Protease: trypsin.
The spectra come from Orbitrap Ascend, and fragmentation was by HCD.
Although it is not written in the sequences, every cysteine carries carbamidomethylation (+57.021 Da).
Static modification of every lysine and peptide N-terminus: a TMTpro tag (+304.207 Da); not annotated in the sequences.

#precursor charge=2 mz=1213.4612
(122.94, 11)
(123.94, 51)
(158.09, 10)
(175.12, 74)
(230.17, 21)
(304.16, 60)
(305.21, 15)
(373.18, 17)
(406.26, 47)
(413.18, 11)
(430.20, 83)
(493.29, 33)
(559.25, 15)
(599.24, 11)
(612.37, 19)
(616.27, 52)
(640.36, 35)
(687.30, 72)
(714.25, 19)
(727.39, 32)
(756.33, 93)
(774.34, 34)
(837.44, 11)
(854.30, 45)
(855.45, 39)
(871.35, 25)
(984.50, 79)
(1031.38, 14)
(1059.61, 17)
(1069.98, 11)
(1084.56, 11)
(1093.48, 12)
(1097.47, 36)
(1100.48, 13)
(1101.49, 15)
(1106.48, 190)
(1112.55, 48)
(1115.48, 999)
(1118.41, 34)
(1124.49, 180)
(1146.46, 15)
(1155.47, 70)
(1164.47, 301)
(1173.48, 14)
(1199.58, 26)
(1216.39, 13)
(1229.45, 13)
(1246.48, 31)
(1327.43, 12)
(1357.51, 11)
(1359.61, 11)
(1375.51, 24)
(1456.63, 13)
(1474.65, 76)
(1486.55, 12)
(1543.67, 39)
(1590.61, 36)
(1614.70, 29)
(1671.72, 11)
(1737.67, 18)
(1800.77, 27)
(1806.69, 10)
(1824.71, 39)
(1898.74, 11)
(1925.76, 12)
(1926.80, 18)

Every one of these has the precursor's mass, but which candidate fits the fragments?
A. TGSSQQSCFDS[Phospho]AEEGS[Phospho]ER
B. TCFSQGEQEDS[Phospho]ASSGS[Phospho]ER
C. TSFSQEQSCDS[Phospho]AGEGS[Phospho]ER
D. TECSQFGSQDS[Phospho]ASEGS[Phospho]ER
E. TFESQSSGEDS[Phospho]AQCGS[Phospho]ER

C: TSFSQEQSCDS[Phospho]AGEGS[Phospho]ER. Count the b and y ions that match: 4 for A, 4 for B, 14 for C, 4 for D and 5 for E.

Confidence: 0.99
Peak labels:
  158.09 y1-NH3
  175.12 y1
  304.16 y2
  305.21 whole tag
  373.18 y3-H3PO4
  406.26 b1
  430.20 y4-H3PO4
  493.29 b2
  559.25 y5-H3PO4
  612.37 a3
  616.27 y6-H3PO4
  640.36 b3
  687.30 y7-H3PO4
  714.25 y6
  727.39 b4
  837.44 b5-H2O
  854.30 y8-H3PO4
  855.45 b5
  984.50 b6
  1084.56 a7
  1112.55 b7
  1164.47 p-H3PO4++
  1199.58 b8
  1216.39 y11-H3PO4
  1359.61 b9
  1456.63 b10-H2O
  1474.65 b10
  1543.67 b11-H3PO4
  1614.70 b12-H3PO4
  1671.72 b13-H3PO4
  1800.77 b14-H3PO4
  1898.74 b14